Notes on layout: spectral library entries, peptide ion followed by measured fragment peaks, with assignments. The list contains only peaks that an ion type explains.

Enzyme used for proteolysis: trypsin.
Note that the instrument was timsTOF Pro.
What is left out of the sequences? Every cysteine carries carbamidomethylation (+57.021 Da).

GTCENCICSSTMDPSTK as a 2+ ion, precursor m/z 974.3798
1947.751;9999 (precursor)
1113.446;7670 (y10)
432.247;5180 (y4)
995.339;3056 (b8)
1226.543;1457 (y11)
544.174;1437 (b5-18)
678.311;1417 (y6)
530.252;1276 (y5-17)
547.267;1276 (y5)
420.156;1194 (a4)
562.198;1194 (b5)
895.350;1133 (y15^2)
448.145;1093 (b4)
779.359;1053 (y7)
1516.514;890 (b13)
866.388;870 (y8)
Certainty: confident, 99%

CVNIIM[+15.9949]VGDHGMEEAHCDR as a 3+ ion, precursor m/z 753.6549
1999.837;9999 (y17)
1772.711;4799 (y15)
1659.629;3816 (y14)
1708.715;2873 (y15-64)
1512.589;2375 (y13)
1885.799;2361 (y16)
1935.843;2074 (y17-64)
943.401;1738 (y16^2)
756.806;1477 (y13^2)
487.233;1251 (b4)
587.229;614 (y4)
1241.472;562 (y10)
374.149;533 (b3)
698.269;507 (y12-18^2)
991.917;478 (y17-17^2)
747.789;359 (y13-18^2)
232.113;342 (a2)
846.413;336 (b7)
552.710;298 (y9^2)
600.308;272 (b5)
Certainty: confident, 99%